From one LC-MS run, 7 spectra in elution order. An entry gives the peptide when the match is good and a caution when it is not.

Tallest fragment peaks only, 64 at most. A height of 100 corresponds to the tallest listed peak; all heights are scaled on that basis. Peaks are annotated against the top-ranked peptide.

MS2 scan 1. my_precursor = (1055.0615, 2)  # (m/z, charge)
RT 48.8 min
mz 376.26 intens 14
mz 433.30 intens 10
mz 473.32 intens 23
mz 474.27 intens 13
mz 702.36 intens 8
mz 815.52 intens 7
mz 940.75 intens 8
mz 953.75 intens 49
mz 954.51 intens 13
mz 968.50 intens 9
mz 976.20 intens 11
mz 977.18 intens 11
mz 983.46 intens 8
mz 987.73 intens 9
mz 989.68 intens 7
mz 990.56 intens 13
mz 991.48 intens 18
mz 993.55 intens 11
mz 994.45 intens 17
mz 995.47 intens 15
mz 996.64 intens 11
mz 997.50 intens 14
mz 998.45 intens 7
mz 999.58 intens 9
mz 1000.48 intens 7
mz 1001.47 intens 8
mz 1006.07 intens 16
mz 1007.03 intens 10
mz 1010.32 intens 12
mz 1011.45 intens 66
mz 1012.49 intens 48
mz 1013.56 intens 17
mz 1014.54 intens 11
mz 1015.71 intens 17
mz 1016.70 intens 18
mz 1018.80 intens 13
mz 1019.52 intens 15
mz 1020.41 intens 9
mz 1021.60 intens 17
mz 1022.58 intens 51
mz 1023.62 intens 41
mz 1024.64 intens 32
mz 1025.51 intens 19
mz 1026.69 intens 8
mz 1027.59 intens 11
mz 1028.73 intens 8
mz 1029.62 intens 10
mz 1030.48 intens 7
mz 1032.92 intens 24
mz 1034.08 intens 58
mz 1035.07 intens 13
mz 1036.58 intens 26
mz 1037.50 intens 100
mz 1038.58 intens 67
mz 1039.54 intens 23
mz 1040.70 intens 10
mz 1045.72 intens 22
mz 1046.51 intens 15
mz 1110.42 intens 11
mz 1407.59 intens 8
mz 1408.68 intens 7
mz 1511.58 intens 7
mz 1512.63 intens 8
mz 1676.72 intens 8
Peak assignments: 376.26 (y1 +K(+229.16)); 433.30 (y2 +G); 702.36 (y5 +GPD); 815.52 (y6 +L); 999.58 (y8 +LA); 1110.42 (b8); 1407.59 (b11 +LAL); 1676.72 (b14 +GPD); 1000.48 (y8 13C); 1408.68 (b11 13C)
Peptide candidates: {"(+229.16)-AHEGEIEDLALGPDGK(+229.16)": "90%"}

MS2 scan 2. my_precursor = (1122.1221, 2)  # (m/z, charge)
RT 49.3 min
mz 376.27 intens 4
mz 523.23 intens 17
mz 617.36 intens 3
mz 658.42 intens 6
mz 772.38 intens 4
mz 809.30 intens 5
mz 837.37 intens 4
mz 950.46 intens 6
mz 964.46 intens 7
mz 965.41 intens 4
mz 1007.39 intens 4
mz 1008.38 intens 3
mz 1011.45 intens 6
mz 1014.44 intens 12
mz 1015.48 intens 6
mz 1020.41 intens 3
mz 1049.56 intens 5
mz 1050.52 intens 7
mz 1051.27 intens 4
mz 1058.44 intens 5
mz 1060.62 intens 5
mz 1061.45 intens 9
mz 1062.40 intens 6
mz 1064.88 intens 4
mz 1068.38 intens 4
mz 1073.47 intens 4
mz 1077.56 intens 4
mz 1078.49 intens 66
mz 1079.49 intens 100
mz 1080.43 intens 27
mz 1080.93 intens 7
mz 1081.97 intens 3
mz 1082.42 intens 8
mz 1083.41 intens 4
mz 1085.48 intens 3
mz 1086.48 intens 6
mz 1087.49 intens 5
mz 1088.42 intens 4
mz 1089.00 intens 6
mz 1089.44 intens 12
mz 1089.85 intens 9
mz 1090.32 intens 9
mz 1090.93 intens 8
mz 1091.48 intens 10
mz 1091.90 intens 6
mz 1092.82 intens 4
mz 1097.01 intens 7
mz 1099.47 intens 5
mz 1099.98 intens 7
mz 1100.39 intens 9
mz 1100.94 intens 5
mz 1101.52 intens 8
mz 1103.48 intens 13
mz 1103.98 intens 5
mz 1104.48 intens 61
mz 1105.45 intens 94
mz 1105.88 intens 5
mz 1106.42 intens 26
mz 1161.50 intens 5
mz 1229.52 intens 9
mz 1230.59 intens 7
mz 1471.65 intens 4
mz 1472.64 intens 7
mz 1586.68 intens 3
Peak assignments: 376.27 (y1 +K(+229.16)); 658.42 (y4 +PAN); 1014.44 (y8); 1161.50 (y9 +F); 1471.65 (y13); 772.38 (b6); 1011.45 (b9 +PAA); 1082.42 (b10 +A); 1229.52 (b11 +F); 1015.48 (y8 13C); 1083.41 (b10 13C); 1230.59 (b11 13C)
Peptide candidates: {"(+229.16)-ASPVTSPAAAFPTASPANK(+229.16)": "90%"}

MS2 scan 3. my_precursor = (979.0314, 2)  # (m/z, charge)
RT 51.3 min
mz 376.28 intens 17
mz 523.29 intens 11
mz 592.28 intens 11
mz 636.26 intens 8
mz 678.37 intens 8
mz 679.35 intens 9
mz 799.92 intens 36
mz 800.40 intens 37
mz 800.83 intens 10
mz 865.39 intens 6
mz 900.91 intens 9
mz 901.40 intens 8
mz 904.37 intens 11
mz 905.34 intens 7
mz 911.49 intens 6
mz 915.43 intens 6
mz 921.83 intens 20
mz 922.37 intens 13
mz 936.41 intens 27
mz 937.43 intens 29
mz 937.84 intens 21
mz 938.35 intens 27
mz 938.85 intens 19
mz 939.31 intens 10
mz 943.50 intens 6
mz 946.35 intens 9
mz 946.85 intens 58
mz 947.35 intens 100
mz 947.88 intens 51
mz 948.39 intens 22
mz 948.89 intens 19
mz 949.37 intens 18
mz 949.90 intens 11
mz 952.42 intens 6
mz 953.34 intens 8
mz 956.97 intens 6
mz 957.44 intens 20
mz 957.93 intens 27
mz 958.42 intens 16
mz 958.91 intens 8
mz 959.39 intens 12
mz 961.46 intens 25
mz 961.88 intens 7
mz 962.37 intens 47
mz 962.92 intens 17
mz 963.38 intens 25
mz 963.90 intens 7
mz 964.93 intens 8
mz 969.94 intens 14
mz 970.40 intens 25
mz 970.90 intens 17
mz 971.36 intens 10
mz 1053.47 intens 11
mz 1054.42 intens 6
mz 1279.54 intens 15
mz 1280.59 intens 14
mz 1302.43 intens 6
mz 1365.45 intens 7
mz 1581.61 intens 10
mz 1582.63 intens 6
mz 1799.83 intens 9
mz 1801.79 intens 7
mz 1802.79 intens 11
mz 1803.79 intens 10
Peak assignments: 376.28 (y1 +K(+229.16)); 523.29 (y2 +F); 952.42 (y6); 1053.47 (y7 +T); 592.28 (y8^2+ +E); 1279.54 (y9 +P); 800.40 (y11^2+ +YR); 678.37 (b3 +(+229.16)-EYR); 904.37 (b5 +PE); 1581.61 (b11); 969.94 (prec-H2O^2+); 905.34 (b5 13C); 1054.42 (y7 13C); 1280.59 (y9 13C); 1582.63 (b11 13C)
Peptide candidates: {"(+229.16)-EYRPETGSWVFK(+229.16)": "90%"}

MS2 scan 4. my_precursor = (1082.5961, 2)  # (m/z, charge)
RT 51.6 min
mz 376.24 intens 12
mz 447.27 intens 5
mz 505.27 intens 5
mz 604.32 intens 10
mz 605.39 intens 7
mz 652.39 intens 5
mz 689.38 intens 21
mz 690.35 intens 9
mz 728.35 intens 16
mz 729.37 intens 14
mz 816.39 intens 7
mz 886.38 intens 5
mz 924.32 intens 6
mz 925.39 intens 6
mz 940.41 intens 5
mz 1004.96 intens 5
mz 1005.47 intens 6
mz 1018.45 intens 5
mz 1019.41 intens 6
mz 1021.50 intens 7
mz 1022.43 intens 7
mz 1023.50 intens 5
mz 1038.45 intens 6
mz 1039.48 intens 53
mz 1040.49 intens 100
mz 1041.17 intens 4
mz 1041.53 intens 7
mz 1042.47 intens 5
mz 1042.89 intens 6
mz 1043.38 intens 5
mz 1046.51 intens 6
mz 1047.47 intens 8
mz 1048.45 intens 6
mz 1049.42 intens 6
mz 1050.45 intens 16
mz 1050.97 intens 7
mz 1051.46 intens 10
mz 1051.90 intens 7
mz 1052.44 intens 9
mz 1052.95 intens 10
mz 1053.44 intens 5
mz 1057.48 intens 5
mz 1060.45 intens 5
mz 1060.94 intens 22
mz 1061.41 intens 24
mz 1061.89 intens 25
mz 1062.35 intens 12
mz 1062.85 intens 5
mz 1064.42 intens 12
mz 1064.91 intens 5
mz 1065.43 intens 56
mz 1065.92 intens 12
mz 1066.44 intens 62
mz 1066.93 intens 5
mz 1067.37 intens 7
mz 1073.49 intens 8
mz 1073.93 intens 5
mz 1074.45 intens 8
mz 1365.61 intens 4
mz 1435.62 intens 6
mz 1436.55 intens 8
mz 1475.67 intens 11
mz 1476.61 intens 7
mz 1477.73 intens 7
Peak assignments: 376.24 (y1 +K(+229.16)); 505.27 (y2 +E); 689.38 (y4 +PS); 1046.51 (y5 +K(+229.16)); 1365.61 (y8 +SMT); 652.39 (b4); 886.38 (b6 +FS); 1475.67 (b9 +MTK(+229.16)); 1073.49 (prec-H2O^2+); 690.35 (y4 13C); 1476.61 (b9 13C)
Peptide candidates: {"(+229.16)-STFSFSMTK(+229.16)PSEK(+229.16)": "90%"}

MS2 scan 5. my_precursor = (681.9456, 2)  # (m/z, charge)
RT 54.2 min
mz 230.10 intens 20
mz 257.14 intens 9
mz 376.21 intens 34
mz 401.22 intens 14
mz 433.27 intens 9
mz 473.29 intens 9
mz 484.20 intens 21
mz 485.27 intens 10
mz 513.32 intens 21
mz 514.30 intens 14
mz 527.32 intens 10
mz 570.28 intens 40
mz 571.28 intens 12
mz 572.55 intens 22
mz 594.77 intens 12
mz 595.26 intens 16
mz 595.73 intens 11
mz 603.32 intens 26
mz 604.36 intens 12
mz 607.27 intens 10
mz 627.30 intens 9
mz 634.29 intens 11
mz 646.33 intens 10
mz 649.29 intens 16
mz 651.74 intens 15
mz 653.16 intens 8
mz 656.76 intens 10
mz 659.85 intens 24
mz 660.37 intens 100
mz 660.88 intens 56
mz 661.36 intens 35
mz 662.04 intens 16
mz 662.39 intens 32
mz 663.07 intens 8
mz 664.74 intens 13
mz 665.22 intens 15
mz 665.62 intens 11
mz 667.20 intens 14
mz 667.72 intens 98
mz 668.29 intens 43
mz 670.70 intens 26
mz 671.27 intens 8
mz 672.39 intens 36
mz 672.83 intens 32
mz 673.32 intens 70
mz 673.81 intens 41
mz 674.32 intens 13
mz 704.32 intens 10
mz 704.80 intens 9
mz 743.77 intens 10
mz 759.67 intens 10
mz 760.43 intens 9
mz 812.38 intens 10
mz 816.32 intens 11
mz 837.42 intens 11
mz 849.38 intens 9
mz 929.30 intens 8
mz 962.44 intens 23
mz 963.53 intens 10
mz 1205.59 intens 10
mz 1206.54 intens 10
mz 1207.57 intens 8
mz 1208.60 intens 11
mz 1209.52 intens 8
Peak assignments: 401.22 (y3 +ILR); 849.38 (b3 +(+229.16)-FK(+229.16)D); 962.44 (b4 +L); 673.32 (prec-H2O^2+); 673.81 (prec-NH3^2+); 963.53 (b4 13C)
Peptide candidates: {"(+229.16)-FK(+229.16)DLILR": "50%"}

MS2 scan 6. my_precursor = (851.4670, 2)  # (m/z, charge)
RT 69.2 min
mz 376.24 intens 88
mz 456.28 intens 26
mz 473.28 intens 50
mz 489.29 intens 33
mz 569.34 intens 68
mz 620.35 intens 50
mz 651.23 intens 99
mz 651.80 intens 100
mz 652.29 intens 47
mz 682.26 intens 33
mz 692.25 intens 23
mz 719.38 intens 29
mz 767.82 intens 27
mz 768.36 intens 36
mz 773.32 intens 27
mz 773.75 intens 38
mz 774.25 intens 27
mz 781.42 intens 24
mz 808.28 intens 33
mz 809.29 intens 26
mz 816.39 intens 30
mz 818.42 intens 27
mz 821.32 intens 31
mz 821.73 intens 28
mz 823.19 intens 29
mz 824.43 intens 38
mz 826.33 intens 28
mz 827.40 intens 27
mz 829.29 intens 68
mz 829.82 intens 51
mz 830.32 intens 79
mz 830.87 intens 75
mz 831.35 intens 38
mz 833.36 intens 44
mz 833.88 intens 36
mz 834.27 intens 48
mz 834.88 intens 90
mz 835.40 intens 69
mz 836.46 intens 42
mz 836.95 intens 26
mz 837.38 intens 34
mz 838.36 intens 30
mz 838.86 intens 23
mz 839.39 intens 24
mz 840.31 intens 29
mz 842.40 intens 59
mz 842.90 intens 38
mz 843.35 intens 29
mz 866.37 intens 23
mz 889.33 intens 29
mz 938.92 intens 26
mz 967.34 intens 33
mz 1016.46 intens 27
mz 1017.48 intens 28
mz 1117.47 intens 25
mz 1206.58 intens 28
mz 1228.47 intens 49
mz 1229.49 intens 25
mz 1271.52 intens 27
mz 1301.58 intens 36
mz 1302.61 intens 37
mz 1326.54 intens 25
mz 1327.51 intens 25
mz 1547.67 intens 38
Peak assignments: 866.37 (y8); 1228.47 (y11 +SFQ); 1206.58 (b9); 456.28 (b2-H2O); 818.42 (b5-H2O); 842.40 (prec-H2O^2+); 1229.49 (y11 13C)
Peptide candidates: {"(+229.16)-MLSFQGLAELAHR": "90%"}

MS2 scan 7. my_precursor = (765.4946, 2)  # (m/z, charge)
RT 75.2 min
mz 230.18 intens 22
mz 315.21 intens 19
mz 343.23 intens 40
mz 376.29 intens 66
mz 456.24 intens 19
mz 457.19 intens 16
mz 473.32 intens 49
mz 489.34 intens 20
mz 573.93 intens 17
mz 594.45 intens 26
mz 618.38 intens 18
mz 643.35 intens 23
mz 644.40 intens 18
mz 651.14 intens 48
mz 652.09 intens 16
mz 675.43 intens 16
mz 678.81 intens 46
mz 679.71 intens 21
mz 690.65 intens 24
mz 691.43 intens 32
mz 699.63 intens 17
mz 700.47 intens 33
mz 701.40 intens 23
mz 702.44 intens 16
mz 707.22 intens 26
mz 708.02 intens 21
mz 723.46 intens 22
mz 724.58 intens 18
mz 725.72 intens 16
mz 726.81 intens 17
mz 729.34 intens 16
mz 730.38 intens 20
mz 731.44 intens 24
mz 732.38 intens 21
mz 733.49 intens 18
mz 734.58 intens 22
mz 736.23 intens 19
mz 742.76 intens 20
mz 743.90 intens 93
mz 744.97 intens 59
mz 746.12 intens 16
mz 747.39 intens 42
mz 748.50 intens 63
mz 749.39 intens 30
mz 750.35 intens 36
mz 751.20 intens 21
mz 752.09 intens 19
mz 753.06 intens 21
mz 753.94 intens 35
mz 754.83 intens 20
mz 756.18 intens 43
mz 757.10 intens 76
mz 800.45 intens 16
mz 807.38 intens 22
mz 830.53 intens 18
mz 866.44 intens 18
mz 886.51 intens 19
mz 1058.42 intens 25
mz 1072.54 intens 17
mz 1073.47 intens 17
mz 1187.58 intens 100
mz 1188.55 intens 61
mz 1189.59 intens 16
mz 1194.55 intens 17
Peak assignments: 376.29 (y1 +K(+229.16)); 473.32 (y2 +P); 830.53 (y3 +K(+229.16)); 1187.58 (y6 +EDL); 594.45 (y6^2+); 343.23 (b1 +(+229.16)-I); 700.47 (b4 +EDL); 456.24 (y2-NH3); 315.21 (a1); 756.18 (prec-H2O^2+); 1188.55 (y6 13C)
Peptide candidates: {"(+229.16)-IEDLK(+229.16)PK(+229.16)": "75%"}

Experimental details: The sample was obtained from Homo sapiens. The study tests whether fusing a nanobody (against GFP or the EPEA tag) to a truncated O-GlcNAc transferase, OGT(4), directs O-GlcNAc onto selected target proteins in human cells without broadly changing global O-GlcNAc levels. Chemical proteomics and glycoproteomics compare nanobody-OGT(4) with global O-GlcNAc elevation. Cleavage enzyme: trypsin. Setup: LTQ Orbitrap, CID. Expect fragment mass errors of up to 0.5 m/z.